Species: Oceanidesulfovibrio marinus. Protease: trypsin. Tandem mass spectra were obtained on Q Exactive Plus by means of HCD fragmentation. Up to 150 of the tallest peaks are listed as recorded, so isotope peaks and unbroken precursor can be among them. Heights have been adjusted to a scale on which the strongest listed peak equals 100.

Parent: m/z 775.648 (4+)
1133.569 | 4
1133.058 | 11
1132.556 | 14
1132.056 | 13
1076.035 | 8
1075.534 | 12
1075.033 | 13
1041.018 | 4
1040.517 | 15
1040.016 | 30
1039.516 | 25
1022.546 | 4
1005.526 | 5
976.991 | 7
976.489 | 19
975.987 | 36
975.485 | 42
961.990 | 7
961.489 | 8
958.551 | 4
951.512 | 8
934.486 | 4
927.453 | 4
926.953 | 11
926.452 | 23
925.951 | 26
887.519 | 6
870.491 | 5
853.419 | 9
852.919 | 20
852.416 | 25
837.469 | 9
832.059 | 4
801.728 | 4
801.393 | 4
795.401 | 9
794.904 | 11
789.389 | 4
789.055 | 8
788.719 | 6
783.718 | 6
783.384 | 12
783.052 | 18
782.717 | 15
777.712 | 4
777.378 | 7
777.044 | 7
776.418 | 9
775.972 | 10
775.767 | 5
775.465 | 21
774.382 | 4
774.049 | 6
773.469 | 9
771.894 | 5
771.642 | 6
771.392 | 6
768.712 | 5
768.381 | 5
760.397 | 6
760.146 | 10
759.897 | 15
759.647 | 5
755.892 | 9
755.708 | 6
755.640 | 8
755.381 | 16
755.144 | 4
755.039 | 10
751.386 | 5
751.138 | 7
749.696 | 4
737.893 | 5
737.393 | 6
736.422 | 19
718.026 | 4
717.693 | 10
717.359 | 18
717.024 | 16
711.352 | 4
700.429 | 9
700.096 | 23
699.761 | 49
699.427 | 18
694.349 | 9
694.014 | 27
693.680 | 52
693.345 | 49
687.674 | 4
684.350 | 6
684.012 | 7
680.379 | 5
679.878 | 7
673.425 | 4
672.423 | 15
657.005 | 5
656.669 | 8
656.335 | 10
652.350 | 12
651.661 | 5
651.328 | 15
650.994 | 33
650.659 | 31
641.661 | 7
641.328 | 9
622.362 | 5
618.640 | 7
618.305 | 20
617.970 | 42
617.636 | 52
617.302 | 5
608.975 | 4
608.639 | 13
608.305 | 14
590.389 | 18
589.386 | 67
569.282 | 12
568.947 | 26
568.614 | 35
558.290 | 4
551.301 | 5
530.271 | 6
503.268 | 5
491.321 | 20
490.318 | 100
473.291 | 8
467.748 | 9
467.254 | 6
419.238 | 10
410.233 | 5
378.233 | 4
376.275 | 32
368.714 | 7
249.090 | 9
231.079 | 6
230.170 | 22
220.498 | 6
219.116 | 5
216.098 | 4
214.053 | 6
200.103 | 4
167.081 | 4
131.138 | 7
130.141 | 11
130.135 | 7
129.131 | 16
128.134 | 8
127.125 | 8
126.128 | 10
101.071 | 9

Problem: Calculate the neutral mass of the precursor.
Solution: The neutral mass is 3098.563 Da, from (m/z − 1.00728) × 4.

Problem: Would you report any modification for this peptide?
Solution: Yes: a TMT 6/10/11-plex tag on the N-terminus, a TMT 6/10/11-plex tag on K7, oxidation on M18 and a TMT 6/10/11-plex tag on K21.

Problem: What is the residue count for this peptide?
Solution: Number of residues: 21.

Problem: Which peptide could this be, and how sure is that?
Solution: (+229.16)-SAYTPHK(+229.16)DDDDFVQANTM(+15.99)VNK(+229.16), 99%

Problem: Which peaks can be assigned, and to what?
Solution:
  101.071 imm. Q
  126.128 reporter ion
  127.125 reporter ion
  128.134 reporter ion
  129.131 reporter ion
  130.135 reporter ion
  130.141 reporter ion
  131.138 reporter ion
  200.103 internal QA
  216.098 internal NT
  230.170 tag ion
  231.079 internal TM(+15.99)-H2O
  249.090 internal TM(+15.99)
  368.714 y4++
  376.275 y1
  410.233 y5-H2O++
  419.238 y5++
  467.254 y6-H2O++
  467.748 y6-NH3++
  473.291 y2-NH3
  490.318 y2
  491.321 y2 13C
  503.268 y7-NH3++
  530.271 b10+++
  551.301 b3
  568.614 b11+++
  568.947 b11+++ 13C
  569.282 b11+++ 13C2
  589.386 y3
  590.389 y3 13C
  617.636 b12+++
  617.970 b12+++ 13C
  618.305 b12+++ 13C2
  618.640 b12+++ 13C3
  622.362 b7++
  650.659 b13+++
  650.994 b13+++ 13C
  651.328 b13+++ 13C2
  651.661 b13+++ 13C3
  652.350 b4
  672.423 y4-CH4SO
  673.425 y4-CH4SO 13C
  679.878 b8++
  680.379 b8++ 13C
  693.345 b14+++
  693.680 b14+++ 13C
  694.014 b14+++ 13C2
  694.349 b14+++ 13C3
  717.024 b15+++
  717.359 b15+++ 13C
  717.693 b15+++ 13C2
  718.026 b15+++ 13C3
  736.422 y4
  737.393 b9++
  737.893 b9++ 13C
  755.039 b16+++
  759.647 p-CH4SO++++
  759.897 p-CH4SO++++ 13C
  760.146 p-CH4SO++++ 13C2
  760.397 p-CH4SO++++ 13C3
  771.392 p-NH3++++
  771.642 p-NH3++++ 13C
  771.894 p-NH3++++ 13C2
  773.469 y5-CH4SO
  788.719 b17+++
  789.055 b17+++ 13C
  789.389 b17+++ 13C2
  794.904 b10++
  795.401 b10++ 13C
  837.469 y5
  852.416 b11++
  852.919 b11++ 13C
  853.419 b11++ 13C2
  887.519 y6-CH4SO
  925.951 b12++
  926.452 b12++ 13C
  926.953 b12++ 13C2
  927.453 b12++ 13C3
  934.486 y6-NH3
  951.512 y6
  958.551 y7-CH4SO
  975.485 b13++
  975.987 b13++ 13C
  976.489 b13++ 13C2
  976.991 b13++ 13C3
  1005.526 y7-NH3
  1022.546 y7
  1039.516 b14++
  1040.016 b14++ 13C
  1040.517 b14++ 13C2
  1041.018 b14++ 13C3
  1075.033 b15++
  1075.534 b15++ 13C
  1076.035 b15++ 13C2
  1132.056 b16++
  1132.556 b16++ 13C
  1133.058 b16++ 13C2
  1133.569 b16++ 13C3

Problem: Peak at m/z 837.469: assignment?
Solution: m/z: 837.469 | Ion: y5 | Description: the last 5 residues (TMVNK), charge 1+

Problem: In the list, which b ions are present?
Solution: b3, b4, b7, b8, b9, b10, b11, b12, b13, b14, b15, b16 and b17.

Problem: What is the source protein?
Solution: Catalase (E8L03_01040, A0ABX6NAH3), residues 411 to 431 (not unique: other genes encoding it, 1).